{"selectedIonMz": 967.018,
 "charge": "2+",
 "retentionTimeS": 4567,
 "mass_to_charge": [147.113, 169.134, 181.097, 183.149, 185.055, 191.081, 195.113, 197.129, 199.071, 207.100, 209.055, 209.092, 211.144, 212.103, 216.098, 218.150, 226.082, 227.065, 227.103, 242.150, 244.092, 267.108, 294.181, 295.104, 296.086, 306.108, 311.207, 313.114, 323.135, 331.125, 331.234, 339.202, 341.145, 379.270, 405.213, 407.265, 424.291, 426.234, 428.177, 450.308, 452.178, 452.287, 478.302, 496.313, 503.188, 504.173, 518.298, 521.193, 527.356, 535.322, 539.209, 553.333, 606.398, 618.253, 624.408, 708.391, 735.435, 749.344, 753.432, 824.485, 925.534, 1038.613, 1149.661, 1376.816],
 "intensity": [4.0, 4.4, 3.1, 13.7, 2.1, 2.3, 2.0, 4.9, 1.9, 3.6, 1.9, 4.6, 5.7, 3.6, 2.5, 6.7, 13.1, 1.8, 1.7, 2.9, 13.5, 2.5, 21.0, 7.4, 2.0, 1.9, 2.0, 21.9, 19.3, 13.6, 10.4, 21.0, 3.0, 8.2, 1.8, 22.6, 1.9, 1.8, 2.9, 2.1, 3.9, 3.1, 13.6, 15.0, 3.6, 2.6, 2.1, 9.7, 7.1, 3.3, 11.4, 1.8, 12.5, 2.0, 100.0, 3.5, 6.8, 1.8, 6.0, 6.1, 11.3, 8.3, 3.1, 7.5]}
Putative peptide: EPNESPIQLTAEPPVIAK
Confidence in the match: 99%
Modifications: none
Formula: C86H141N21O29
Calculated monoisotopic mass: 1932.0204 Da
Matched intensity: 79%
Backbone bonds with an ion: 11 of 17
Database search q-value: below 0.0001
Source protein: DEAD-box ATP-dependent RNA helicase CshA (cshA, A0A0B6AW52)
Location: 425-442
Organism: Priestia megaterium
Observed mass: 1932.021 Da
Stretches of unproven order: E1-P2, E4-S5, P6-Q8, A11-E12, P14-V15
Labelled peaks: 147.11 = y1 | 218.15 = y2 | 331.23 = y3 | 527.36 = y5 | 624.41 = y6 | 824.49 = y8 | 925.53 = y9 | 1038.61 = y10 | 1376.82 = y13 | 227.10 = b2 | 341.15 = b3 | 735.44 = y7-H2O | 1149.66 = y11-NH3 | 209.09 = b2-H2O | 323.14 = b3-H2O | 452.18 = b4-H2O | 539.21 = b5-H2O | 749.34 = b7-H2O | 169.13 = int(PV-CO) | 183.15 = int(PI-CO) | 195.11 = int(PP) | 197.13 = int(PV) | 211.14 = int(PI) | 212.10 = int(PN) | 216.10 = int(NE-CO) | 226.08 = int(NE-H2O) | 242.15 = int(IQ) | 244.09 = int(NE) | 294.18 = int(PPV) | 313.11 = int(NES-H2O) | 331.13 = int(NES) | 339.20 = int(PIQ) | 407.27 = int(PPVI) | 426.23 = int(SPIQ) | 428.18 = int(PNES) | 452.29 = int(PIQL) | 478.30 = int(PPVIA) | 553.33 = int(PIQLT)

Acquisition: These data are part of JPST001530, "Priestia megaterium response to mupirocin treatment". Sample: Priestia megaterium NBRC 15308 = ATCC 14581. Recorded for this sample: strain: NBRC 15308 (ATCC 14581). Digestion protease: trypsin. Measured on Q Exactive.